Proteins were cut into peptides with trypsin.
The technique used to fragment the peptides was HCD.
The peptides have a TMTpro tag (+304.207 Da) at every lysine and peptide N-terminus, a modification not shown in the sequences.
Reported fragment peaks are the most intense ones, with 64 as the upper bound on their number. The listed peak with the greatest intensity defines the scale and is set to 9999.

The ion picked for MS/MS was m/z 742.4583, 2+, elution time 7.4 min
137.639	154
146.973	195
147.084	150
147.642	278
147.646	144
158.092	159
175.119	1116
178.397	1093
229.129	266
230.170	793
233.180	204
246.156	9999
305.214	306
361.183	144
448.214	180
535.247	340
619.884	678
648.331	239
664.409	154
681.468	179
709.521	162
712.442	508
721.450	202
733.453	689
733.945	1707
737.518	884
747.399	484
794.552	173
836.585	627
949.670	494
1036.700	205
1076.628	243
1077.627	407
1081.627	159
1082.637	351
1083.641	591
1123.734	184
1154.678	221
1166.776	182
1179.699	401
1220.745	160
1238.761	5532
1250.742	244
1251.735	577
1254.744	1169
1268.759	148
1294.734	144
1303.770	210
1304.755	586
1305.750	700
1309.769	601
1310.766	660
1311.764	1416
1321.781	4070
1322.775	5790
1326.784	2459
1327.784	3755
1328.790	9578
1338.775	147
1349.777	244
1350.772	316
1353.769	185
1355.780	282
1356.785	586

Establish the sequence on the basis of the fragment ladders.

The precursor ion at m/z 742.4583 carries charge 2+, so its neutral mass is 1482.902 Da.

y ladder as read from the C-terminus, with water plus a proton (19.018) as the base:
y1 175.119: +156.101 = R
y2 246.156: +71.037 = A
y3 361.183: +115.027 = D
y4 448.214: +87.031 = S
y5 535.247: +87.033 = S
y6 648.331: +113.084 = L/I
y7 747.399: +99.068 = V
End of the y ladder to MH+: 736.51 = K(+304.21) with the terminal +304.21

b ions in order from the N-terminus, measured from a proton (1.007):
b1 737.518: +736.511 = K(+304.21) with the terminal +304.21
b2 836.585: +99.067 = V
b3 949.670: +113.085 = L/I
b4 1036.700: +87.030 = S
b5 1123.734: +87.034 = S
b6 1238.761: +115.027 = D
From the end of the b ladder to the whole peptide (MH+, less water): 227.14 = a gap that could be A + R, or L/I + N, or Q + V

Calculated mass 1482.902 Da; matched peptide KVISSDAR. The masses do not tell L from I, so that choice is not read from the ladders.

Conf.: secure, 99%
Marked peaks: 246.16 [y2+], 1238.76 [b6+], 733.95 [p-NH3++], 175.12 [y1+], 737.52 [b1+], 733.45 [p-H2O++], 619.88 [b6++], 836.59 [b2+], 949.67 [b3+], 747.40 [y7+], 535.25 [y5+], 305.21 [cleaved tag], 229.13 [y2-NH3+], 648.33 [y6+], 1036.70 [b4+], 1123.73 [b5+], 448.21 [y4+], 709.52 [a1+], 1220.75 [b6-H2O+], 158.09 [y1-NH3+], 361.18 [y3+]